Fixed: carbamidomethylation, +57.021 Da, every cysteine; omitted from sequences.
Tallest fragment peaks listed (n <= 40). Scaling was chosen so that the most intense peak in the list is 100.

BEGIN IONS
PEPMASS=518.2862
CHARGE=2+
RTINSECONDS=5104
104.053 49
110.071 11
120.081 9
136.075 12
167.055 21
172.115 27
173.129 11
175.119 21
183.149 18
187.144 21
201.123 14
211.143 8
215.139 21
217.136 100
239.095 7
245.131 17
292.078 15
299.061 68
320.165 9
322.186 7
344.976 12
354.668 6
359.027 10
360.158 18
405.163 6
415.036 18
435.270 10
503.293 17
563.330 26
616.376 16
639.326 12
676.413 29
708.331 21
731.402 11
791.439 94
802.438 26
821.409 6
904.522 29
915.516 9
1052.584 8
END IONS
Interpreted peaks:
175.119,y1 +R
322.186,y2 +F
435.270,y3 +L
563.330,y4 +Q
676.413,y5 +I
791.439,y6 +D
904.522,y7 +L
245.131,b2 +ML
360.158,b3 +D
217.136,a2
104.053,M immonium
120.081,F immonium
Top hit: MLDIQLFR - 0.99
PTMs: none
Monoisotopic mass: 1034.5583 Da
Matched intensity: 48%
Bonds covered: 7 of 7
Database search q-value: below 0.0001
From protein: serine--tRNA ligase (AXG93_1842s1150, A0A176WFL7)
Protein positions: 1-8
Organism: Marchantia polymorpha
Order not fixed by the main ion series: none

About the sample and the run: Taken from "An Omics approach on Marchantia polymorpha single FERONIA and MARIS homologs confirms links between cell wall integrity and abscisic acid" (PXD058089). Source species: Marchantia polymorpha. Experimental condition: run type: fraction series; material: thallus with rhizoids; pooled conditions: Tak-1, Tak-2, Mpfer-1, Mpmri-1; extract: strong cation exchange fractionation; fraction: SCX fraction 8. The peptides result from digestion with trypsin. MS instrument: Q Exactive Plus | fragmentation: HCD.